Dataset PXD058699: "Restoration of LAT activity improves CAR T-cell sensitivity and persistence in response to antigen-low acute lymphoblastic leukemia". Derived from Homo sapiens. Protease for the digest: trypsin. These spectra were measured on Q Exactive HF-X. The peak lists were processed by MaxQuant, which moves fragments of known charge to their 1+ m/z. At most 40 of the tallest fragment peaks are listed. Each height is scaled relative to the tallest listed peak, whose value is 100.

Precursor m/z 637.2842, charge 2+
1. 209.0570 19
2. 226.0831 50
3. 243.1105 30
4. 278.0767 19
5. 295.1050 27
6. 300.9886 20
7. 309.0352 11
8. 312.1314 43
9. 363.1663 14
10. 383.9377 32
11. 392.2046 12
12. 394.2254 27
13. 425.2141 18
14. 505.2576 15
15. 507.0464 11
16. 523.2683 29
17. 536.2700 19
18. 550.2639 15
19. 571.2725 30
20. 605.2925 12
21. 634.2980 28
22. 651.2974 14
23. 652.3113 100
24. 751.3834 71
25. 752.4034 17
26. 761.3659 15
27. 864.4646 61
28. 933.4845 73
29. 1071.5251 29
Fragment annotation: {"y3": 394.23, "y4": 523.27, "y5": 652.31, "y6": 751.38, "y7": 864.46, "b2": 243.11, "y4-H2O": 505.26, "y5-H2O": 634.30, "y8-H3PO4": 933.48, "b2-NH3": 226.08, "b3-H3PO4": 312.13, "b4-H3PO4": 425.21}
Best candidate: NQS[Phospho]LVEENEK[Label:2H(4)]
Assignment confidence: confident, 99%
Modifications: phosphorylation on S3 and a SILAC label on K10 | Elemental formula: C48H77[2H]4N14O24P | Precursor error: +0.1 ppm | Matched intensity: 63% | Cleavages seen: 6 of 9 | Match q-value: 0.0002 | Precursor neutral mass: 1272.554 Da | Stretches of unproven order: N1-Q2, N8-K10